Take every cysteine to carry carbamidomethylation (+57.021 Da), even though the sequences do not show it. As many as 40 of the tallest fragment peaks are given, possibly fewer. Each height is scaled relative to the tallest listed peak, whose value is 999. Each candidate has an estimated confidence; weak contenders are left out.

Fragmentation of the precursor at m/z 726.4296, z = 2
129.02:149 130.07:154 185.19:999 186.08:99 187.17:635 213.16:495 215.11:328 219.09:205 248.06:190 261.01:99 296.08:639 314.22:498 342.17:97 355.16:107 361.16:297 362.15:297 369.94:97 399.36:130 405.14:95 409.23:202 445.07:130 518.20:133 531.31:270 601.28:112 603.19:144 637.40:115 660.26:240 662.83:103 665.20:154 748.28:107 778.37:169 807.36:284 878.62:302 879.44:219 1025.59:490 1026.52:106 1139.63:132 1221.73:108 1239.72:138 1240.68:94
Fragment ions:
  185.19 a2
  296.08 b3-H2O
  314.22 b3
  213.16 b2
  1025.59 y9
  878.62 y8
  361.16 y3
  807.36 y7
  531.31 y5
  660.26 y6
  879.44 y8+i
  409.23 b4-H2O
  248.06 y2
  130.07 y1-NH3
  129.02 y1-H2O
  1239.72 y11
  399.36 a4
  1221.73 y11-H2O
  1026.52 y9+i
  1240.68 y11+i
Peptide: IVTIFAFEGILTK
ID confidence: firm, 99%
Alternative assignments: none found
Chemical formula: C71H114N14O18 | Calculated mass: 1450.8436 Da | Error: +0.8 ppm | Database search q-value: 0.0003 | Observed mass: 1450.845 Da

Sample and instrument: Proteins were cut into peptides with trypsin. Fragment ions were generated by HCD. MS2 resolution: low (0.5 m/z tolerance).